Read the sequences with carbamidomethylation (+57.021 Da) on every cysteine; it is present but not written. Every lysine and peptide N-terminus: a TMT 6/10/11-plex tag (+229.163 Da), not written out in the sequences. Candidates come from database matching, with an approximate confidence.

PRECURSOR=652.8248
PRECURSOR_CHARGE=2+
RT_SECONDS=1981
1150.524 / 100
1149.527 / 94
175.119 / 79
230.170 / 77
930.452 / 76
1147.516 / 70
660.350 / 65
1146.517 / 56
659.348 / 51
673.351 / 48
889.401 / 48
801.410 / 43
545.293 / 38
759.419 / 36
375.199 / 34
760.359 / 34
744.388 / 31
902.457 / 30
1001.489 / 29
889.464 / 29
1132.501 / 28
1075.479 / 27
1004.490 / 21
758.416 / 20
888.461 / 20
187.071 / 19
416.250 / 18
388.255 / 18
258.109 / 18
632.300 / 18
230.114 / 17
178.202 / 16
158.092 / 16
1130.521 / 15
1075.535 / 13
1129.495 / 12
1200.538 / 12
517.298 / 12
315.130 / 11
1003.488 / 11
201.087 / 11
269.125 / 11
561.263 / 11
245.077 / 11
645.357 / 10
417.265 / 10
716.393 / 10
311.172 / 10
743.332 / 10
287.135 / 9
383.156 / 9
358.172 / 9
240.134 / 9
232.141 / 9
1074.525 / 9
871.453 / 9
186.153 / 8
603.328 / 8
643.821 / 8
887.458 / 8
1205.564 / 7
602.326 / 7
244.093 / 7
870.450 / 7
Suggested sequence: WEQAGEAER
How sure: 0.99
Elemental formula: C53[13C]4H86N15[15N]O19 | Mass error: -0.7 ppm | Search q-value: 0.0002
Annotated peaks: {"175.119": "y1", "230.170": "intact tag", "930.452": "b6", "673.351": "b3", "889.401": "y8", "801.410": "b5", "545.293": "b2", "375.199": "y3", "760.359": "y7", "744.388": "b4", "902.457": "a6", "1001.489": "b7", "416.250": "b1", "388.255": "a1", "258.109": "internal AGE", "632.300": "y6", "158.092": "y1-NH3", "517.298": "a2", "561.263": "y5", "645.357": "a3", "716.393": "a4", "743.332": "y7-NH3", "287.135": "y2-NH3", "358.172": "y3-NH3", "643.821": "parent-H2O²⁺"}

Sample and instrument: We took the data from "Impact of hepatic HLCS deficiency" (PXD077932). Material from Mus musculus was analysed. Conditions of this sample: run type: fraction series; material: liver; genotype: Hlcs floxed; time: 24 h fasted; tmt mix: eGFP-injected control and iCre-injected Hlcs liver knockout; fraction: 11. Protease: trypsin. Instrument: Orbitrap Fusion Lumos; fragmentation: HCD.